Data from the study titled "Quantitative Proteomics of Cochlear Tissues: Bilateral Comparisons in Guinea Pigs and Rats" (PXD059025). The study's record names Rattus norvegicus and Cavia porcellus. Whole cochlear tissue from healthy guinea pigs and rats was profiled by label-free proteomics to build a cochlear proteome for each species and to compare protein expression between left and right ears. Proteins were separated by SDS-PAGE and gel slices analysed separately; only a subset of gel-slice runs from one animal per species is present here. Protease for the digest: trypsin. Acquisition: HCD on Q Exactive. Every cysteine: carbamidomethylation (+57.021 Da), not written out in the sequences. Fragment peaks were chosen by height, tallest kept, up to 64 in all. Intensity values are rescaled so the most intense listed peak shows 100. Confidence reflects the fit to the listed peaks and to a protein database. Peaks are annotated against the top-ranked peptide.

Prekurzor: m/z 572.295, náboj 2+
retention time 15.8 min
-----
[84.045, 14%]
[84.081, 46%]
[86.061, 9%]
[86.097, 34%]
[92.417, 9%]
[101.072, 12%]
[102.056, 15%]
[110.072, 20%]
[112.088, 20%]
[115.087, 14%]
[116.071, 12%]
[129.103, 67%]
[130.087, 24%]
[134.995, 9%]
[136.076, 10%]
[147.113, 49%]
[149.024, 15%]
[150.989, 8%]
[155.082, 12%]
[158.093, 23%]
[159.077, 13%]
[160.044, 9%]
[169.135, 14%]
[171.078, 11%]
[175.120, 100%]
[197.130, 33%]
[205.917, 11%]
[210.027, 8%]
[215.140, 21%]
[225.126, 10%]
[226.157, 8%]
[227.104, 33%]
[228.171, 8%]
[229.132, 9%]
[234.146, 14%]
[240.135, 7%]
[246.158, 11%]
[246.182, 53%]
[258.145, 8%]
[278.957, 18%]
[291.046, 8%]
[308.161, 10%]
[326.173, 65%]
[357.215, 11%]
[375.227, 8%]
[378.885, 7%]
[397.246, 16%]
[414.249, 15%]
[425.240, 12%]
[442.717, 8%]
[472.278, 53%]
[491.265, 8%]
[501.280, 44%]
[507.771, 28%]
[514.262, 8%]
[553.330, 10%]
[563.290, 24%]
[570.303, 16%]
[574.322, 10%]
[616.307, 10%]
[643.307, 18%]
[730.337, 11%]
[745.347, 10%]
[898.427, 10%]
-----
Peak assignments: 175.120: y1; 501.280: y5; 86.097: imm. L/I; 507.771: y9^2; 563.290: precursor-18^2; 158.093: y1-17; 215.140: a2; 112.088: imm. R-17; 643.307: b5; 414.249: y4; 102.056: a1; 84.045: imm. E-18; 730.337: b6; 246.158: y2; 745.347: y7; 616.307: y6; 225.126: b2-18; 898.427: b8; 229.132: y2-17; 514.262: internal-LRED; 442.717: y8-17^2; 240.135: internal-PAA
Assignment: ELREDSPAAR [confident]
Mods: none; Theoretical neutral mass: 1142.5680 Da; Backbone bonds with an ion: 7 of 9; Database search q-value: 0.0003; Taxon: Cavia porcellus; Measured neutral mass: 1142.575 Da; Order taken from the database: L2-R3, P7-A8